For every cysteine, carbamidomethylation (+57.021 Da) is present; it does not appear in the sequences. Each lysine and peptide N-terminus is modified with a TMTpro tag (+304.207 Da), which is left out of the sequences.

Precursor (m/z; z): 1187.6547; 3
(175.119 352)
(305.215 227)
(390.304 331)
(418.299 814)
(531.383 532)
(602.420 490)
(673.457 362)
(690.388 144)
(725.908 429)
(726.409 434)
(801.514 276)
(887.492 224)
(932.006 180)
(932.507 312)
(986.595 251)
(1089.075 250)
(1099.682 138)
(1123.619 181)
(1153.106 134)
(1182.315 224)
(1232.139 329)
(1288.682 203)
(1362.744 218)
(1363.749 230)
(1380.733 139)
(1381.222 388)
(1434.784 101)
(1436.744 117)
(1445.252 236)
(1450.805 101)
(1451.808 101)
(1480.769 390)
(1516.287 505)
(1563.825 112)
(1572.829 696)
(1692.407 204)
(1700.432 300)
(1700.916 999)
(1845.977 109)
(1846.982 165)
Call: ILAAQGQLSAQGGAQPSVEAPAAPRPTATQLTR (prob. 90%)
PTMs: only the fixed ones; Calculated monoisotopic mass: 3559.9395 Da; Organism: Homo sapiens; Measured neutral mass: 3559.942 Da
Fragment annotation: 418.299 [b1]; 531.383 [b2]; 602.420 [b3]; 726.409 [y14++ isotope]; 725.908 [y14++]; 673.457 [b4]; 175.119 [y1]; 390.304 [a1]; 932.507 [y18++ isotope]; 801.514 [b5]; 986.595 [b7]; 1363.749 [y13-NH3 isotope]; 305.215 [tag ion]; 887.492 [y8]; 1362.744 [y13-NH3]; 1123.619 [y10-NH3]; 932.006 [y18++]; 1846.982 [y18-NH3 isotope]; 690.388 [y13++]; 1380.733 [y28++]; 1099.682 [b8]; 1563.825 [y32-NH3++]; 1845.977 [y18-NH3]; 1451.808 [y14 isotope]; 1450.805 [y14]

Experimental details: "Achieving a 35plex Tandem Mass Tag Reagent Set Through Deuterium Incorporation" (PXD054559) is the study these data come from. Material from Homo sapiens was analysed. Sample conditions: material: cells. Peptides were generated by digestion with trypsin. Precursors were fragmented using HCD.